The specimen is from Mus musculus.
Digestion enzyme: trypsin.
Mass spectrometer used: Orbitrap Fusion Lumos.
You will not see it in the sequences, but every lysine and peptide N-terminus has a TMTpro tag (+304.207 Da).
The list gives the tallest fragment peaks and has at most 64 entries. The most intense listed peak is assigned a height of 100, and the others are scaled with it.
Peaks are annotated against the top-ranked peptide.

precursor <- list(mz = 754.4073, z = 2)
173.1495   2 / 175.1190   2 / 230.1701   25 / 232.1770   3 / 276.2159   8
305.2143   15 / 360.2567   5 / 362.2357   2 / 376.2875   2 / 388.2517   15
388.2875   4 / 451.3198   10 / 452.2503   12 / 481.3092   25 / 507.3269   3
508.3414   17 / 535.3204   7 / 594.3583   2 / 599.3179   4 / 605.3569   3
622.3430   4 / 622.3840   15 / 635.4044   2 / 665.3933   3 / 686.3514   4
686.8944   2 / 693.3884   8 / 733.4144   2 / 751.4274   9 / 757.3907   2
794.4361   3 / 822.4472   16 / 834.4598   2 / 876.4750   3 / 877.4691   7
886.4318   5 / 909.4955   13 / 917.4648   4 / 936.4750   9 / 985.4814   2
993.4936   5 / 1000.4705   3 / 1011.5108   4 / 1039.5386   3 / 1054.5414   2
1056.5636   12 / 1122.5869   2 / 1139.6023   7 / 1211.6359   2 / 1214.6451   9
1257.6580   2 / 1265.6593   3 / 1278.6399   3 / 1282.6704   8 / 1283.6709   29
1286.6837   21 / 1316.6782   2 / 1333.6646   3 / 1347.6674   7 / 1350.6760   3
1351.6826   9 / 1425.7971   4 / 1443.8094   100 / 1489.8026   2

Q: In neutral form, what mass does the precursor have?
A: 1506.800 Da, the result of (m/z minus 1.00728) times 2.

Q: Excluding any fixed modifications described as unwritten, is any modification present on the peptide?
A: Yes (oxidation on M1).

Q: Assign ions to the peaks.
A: 451.3198 [y1 +K] | 508.3414 [y2 +G] | 622.3840 [y3 +N] | 751.4274 [y4 +E] | 909.4955 [y6 +SA] | 1056.5636 [y7 +F] | 452.2503 [b1 +M[+15.9949]] | 599.3179 [b2 +F] | 686.3514 [b3 +S] | 757.3907 [b4 +A] | 886.4318 [b5 +E] | 1000.4705 [b6 +N] | 605.3569 [y3-NH3] | 733.4144 [y4-H2O] | 1039.5386 [y7-NH3] | 535.3204 [b2-CH4SO] | 693.3884 [b4-CH4SO] | 936.4750 [b6-CH4SO] | 993.4936 [b7-CH4SO] | 305.2143 [cleaved tag]

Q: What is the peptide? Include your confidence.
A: M[+15.9949]FSAENGK
Confidence: firm, 99%

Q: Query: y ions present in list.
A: y1, y2, y3, y4, y6 and y7.

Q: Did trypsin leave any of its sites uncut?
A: None were missed.

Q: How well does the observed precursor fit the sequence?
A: Compared with the calculated m/z (754.4072), the error amounts to +0.2 ppm.

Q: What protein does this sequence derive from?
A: Transaldolase (Taldo1, Q93092), residues 330 to 337.